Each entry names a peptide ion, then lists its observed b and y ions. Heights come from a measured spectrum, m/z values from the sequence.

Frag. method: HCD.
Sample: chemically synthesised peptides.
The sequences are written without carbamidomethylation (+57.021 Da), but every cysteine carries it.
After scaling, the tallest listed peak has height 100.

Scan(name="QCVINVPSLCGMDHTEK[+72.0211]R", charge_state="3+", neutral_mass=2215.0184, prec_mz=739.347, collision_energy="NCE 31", ions=[(175.119, 100, "y1"), (371.696, 6, "y5++"), (375.235, 24, "y2"), (388.165, 4, "b3"), (429.209, 3, "y6++"), (494.729, 3, "y7++"), (504.278, 1, "y3"), (603.255, 21, "y9++"), (605.325, 6, "y4"), (703.314, 4, "y11++"), (742.384, 40, "y5"), (801.374, 3, "y13++"), (857.411, 18, "y6"), (898.445, 3, "b8"), (1021.461, 56, "b17++"), (1045.473, 35, "y8"), (1228.581, 1, "b11"), (1359.622, 3, "b12"), (1611.708, 3, "b14")])

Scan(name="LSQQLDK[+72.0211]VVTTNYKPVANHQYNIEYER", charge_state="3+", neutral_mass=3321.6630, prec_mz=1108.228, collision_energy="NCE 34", ions=[(175.119, 28, "y1"), (329.182, 12, "b3"), (457.241, 16, "b4"), (467.225, 23, "y3"), (596.267, 12, "y4"), (709.352, 11, "y5"), (816.892, 22, "y13++"), (823.394, 9, "y6"), (962.471, 11, "y15++"), (986.458, 32, "y7"), (1114.516, 21, "y8"), (1120.540, 25, "y18++"), (1170.074, 21, "y19++"), (1251.575, 15, "y9"), (1365.618, 15, "y10"), (1377.180, 17, "y22++"), (1632.776, 100, "y13")])

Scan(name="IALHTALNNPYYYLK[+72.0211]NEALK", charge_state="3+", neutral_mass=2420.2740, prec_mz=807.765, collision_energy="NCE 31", ions=[(147.113, 100, "y1"), (185.128, 28, "b2"), (260.197, 9, "y2"), (331.234, 12, "y3"), (460.277, 3, "y4"), (474.767, 55, "b9++"), (523.293, 24, "b10++"), (525.795, 8, "y8++"), (574.320, 26, "y5"), (604.825, 10, "b11++"), (607.327, 3, "y9++"), (737.385, 4, "y11++"), (767.888, 3, "b13++"), (774.436, 30, "y6"), (824.430, 6, "b14++"), (834.483, 31, "b8"), (907.970, 3, "y14++"), (943.488, 9, "y15++"), (948.526, 56, "b9"), (1045.579, 6, "b10"), (1050.583, 60, "y8"), (1208.642, 19, "b11"), (1213.646, 39, "y9"), (1376.710, 13, "y10"), (1473.762, 9, "y11")])

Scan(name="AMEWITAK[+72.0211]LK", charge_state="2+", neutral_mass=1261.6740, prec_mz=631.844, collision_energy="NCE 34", ions=[(147.113, 12, "y1"), (203.085, 58, "b2"), (260.197, 13, "y2"), (332.127, 31, "b3"), (460.313, 29, "y3"), (502.250, 2, "b8++"), (518.207, 11, "b4"), (531.350, 32, "y4"), (631.291, 12, "b5"), (632.398, 100, "y5"), (745.482, 71, "y6"), (931.561, 50, "y7"), (1060.604, 32, "y8")])

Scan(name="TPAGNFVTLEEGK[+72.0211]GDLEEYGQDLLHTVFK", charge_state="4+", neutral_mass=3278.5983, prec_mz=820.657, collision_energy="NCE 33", ions=[(147.113, 29, "y1"), (197.128, 7, "y3++"), (199.108, 12, "b2"), (270.145, 9, "b3"), (294.181, 65, "y2"), (327.166, 4, "b4"), (393.250, 30, "y3"), (441.209, 25, "b5"), (494.297, 58, "y4"), (579.319, 10, "y10++"), (588.278, 72, "b6"), (631.356, 67, "y5"), (660.851, 27, "y11++"), (687.346, 52, "b7"), (725.372, 20, "y12++"), (744.440, 35, "y6"), (788.394, 66, "b8"), (789.894, 26, "y13++"), (846.436, 38, "y14++"), (857.524, 33, "y7"), (901.478, 34, "b9"), (903.949, 20, "y15++"), (932.460, 84, "y16++"), (972.551, 36, "y8"), (1030.520, 31, "b10"), (1032.518, 24, "y17++"), (1061.029, 58, "y18++"), (1100.610, 20, "y9"), (1125.550, 16, "y19++"), (1157.631, 100, "y10"), (1159.563, 9, "b11"), (1190.071, 15, "y20++"), (1216.584, 17, "b12"), (1320.695, 70, "y11"), (1449.737, 39, "y12"), (1578.780, 27, "y13"), (1691.864, 9, "y14"), (1863.912, 9, "y16")])

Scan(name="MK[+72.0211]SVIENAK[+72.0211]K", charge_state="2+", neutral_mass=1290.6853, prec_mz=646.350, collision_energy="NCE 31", ions=[(147.113, 53, "y1"), (332.164, 57, "b2"), (347.229, 14, "y2"), (418.266, 4, "y3"), (419.196, 22, "b3"), (473.239, 7, "b8++"), (518.264, 7, "b4"), (532.309, 24, "y4"), (573.297, 2, "b9++"), (580.830, 5, "y9++"), (631.348, 4, "b5"), (661.352, 23, "y5"), (774.436, 24, "y6"), (873.504, 16, "y7"), (945.471, 3, "b8"), (960.536, 100, "y8"), (1160.652, 6, "y9")])

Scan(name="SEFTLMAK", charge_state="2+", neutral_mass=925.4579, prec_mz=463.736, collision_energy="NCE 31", ions=[(147.113, 20, "y1"), (217.082, 88, "b2"), (218.150, 26, "y2"), (349.190, 14, "y3"), (355.699, 4, "y6++"), (364.150, 6, "b3"), (462.274, 20, "y4"), (465.198, 2, "b4"), (563.322, 39, "y5"), (578.282, 1, "b5"), (709.323, 1, "b6"), (710.391, 100, "y6"), (780.360, 1, "b7"), (839.433, 3, "y7")])